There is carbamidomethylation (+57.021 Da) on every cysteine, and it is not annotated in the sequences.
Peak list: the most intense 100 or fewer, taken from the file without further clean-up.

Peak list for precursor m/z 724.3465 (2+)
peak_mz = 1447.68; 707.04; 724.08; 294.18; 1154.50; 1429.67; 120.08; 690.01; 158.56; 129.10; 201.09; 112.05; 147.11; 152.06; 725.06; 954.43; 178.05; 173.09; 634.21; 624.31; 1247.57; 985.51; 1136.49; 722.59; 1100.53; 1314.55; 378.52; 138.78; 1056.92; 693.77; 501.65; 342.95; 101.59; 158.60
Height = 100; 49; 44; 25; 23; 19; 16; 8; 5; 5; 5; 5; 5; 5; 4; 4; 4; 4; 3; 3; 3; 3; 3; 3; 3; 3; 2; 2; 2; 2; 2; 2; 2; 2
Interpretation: EAFDTGVRYDFK
How sure: 0.90
PTMs: none | Formula: C66H94N16O21 | Precursor mass error: +0.3 ppm | Cleavages seen: 5 of 11 | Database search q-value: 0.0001 | Precursor neutral mass: 1446.678 Da | Residues the ladder does not order: E1-A2, T5-D10
Fragment ions: 120.08 imm F, 129.10 y(1)-H2O, 147.11 y(1), 173.09 a(2), 201.09 b(2), 294.18 y(2), 624.31 y(10)(2+), 985.51 y(8), 1100.53 y(9), 1136.49 b(10)-H2O, 1447.68 precursor

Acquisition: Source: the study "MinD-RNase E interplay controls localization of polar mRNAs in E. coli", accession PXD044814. Species: Escherichia coli. Experimental condition: strain: chi1488 (minicell-producing); material: minicells (cell poles); extract: anti-GFP pull-down of MS2-GFP-bound RNA, on-bead tryptic digest. Proteolysis was carried out with trypsin. Acquisition was done on Q Exactive Plus. Multiply charged fragments may be listed at their singly charged m/z, since the data were charge-deconvoluted.